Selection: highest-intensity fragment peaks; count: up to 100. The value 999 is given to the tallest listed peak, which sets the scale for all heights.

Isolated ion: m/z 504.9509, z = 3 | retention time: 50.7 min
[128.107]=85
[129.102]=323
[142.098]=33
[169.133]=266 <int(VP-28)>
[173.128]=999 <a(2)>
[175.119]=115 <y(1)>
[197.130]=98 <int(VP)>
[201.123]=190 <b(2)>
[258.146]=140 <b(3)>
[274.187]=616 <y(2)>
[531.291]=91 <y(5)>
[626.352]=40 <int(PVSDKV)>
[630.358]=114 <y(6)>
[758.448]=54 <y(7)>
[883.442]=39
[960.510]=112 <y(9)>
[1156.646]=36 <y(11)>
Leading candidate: TVGVPVSDKVAADVR (99%)
Modifications: none; Chemical formula: C65H113N19O22; Monoisotopic mass: 1511.8308 Da; Share of listed intensity explained: 86%; Bonds covered: 9 of 14; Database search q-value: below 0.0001; Order not fixed by the main ion series: T1-V2, P5-V6, S7-D8, A11-D13

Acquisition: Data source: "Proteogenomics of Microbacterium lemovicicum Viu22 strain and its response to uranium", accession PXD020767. Organism: Microbacterium sp. LEw-1055. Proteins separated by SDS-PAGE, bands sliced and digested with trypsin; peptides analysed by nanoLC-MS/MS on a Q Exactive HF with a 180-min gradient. Experimental condition: strain: Viu22. enzyme=trypsin. The instrument in this experiment was Q Exactive HF.